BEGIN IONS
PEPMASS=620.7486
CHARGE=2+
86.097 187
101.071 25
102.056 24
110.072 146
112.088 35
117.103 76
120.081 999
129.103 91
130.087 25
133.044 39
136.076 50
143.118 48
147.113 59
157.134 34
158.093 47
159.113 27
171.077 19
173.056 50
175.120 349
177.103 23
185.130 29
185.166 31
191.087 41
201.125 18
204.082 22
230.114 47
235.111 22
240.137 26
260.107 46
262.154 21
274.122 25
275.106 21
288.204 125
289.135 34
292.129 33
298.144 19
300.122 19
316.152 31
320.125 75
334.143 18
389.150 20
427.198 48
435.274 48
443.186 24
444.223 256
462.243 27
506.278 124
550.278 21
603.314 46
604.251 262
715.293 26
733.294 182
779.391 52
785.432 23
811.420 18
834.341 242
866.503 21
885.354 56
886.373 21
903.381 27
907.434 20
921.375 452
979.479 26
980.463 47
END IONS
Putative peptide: DGFSTEC[Carbamidomethyl]PGDR (near certain, 99%)
PTMs: carbamidomethylation on C7; Chemical formula: C49H73N15O21S; Theoretical neutral mass: 1239.4826 Da; Matched intensity: 61%; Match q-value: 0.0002; Organism: Streptomyces rimosus; Precursor neutral mass: 1239.483 Da
Identified fragments: {"y1 +R": 175.120, "y4 +PGD": 444.223, "y5 +C[Carbamidomethyl]": 604.251, "y6 +E": 733.294, "y7 +T": 834.341, "y8 +S": 921.375, "b2 +DG": 173.056, "b3 +F": 320.125, "y1-NH3": 158.093, "y4-NH3": 427.198, "b4-H2O": 389.150, "a3": 292.129, "int FS": 235.111, "E immonium": 102.056, "R-NH3 immonium": 112.088, "F immonium": 120.081, "C(cam) immonium": 133.044}

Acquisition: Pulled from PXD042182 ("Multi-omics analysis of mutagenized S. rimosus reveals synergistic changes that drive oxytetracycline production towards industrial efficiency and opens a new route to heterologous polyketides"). The material is from Streptomyces rimosus subsp. rimosus. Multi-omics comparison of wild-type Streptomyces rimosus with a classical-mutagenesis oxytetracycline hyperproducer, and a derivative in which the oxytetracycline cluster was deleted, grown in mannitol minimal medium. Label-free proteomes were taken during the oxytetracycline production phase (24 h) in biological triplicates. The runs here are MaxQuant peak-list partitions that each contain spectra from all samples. Sample conditions: material: cells. Enzyme: trypsin. Spectrometer: Q Exactive HF. Peaks come from MaxQuant's processed lists, in which most multiply charged fragments are given as 1+.